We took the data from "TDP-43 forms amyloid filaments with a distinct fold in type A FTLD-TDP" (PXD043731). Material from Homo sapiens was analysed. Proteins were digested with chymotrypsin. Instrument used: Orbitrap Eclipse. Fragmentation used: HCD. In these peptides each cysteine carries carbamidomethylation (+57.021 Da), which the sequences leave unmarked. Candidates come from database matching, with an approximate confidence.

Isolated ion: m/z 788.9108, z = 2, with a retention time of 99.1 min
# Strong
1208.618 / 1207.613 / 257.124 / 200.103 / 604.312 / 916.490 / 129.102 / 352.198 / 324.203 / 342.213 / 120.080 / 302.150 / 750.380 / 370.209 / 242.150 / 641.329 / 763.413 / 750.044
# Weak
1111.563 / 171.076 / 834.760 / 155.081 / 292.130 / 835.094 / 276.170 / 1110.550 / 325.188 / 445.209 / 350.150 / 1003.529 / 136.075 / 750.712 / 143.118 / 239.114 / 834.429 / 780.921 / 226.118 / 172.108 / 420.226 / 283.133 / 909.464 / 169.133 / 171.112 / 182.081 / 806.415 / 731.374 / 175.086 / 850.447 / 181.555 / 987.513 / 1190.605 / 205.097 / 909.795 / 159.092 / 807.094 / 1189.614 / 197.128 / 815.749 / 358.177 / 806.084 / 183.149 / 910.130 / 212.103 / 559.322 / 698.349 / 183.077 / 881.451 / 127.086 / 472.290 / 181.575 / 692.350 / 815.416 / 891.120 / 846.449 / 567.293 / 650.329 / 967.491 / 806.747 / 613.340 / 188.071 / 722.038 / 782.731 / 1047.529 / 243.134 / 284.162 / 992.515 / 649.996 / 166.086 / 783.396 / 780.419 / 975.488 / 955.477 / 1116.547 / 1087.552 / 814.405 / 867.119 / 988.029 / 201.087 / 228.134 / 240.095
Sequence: QAGLPPYSPVFKSW - 99%
PTMs: none; Theoretical neutral mass: 1575.8086 Da; Mass error: -1.0 ppm; Intensity explained: 50%; Backbone bonds with an ion: 10 of 13; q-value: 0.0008; Organism: Homo sapiens; Measured neutral mass: 1575.807 Da; Stretches of unproven order: Q1-A2, P6-Y7, P9-V10
Fragment annotation:
| m/z | ion |
|---|---|
| 1208.618 | y10+ iso1 |
| 1207.613 | y10+ |
| 257.124 | b3+ |
| 200.103 | b2+ |
| 604.312 | y10++ |
| 352.198 | b4-H2O+ |
| 342.213 | a4+ |
| 120.080 | imm F |
| 370.209 | b4+ |
| 242.150 | internal AGL |
| 641.329 | internal PPYSPV |
| 763.413 | y6+ |
| 292.130 | y2+ |
| 1110.550 | y9+ |
| 445.209 | internal PPYS |
| 136.075 | imm Y |
| 239.114 | b3-H2O+ |
| 172.108 | a2+ |
| 420.226 | y3+ |
| 850.447 | y7+ |
| 205.097 | y1+ |
| 159.092 | imm W |
| 1189.614 | y10-H2O+ |
| 358.177 | internal PPY |
| 559.322 | internal PVFKS |
| 183.077 | b2-NH3+ |
| 472.290 | internal PVFK |
| 567.293 | y4+ |
| 284.162 | internal SPV |
| 992.515 | b10-H2O+ |
| 814.405 | b8+ |
| 240.095 | b3-NH3+ |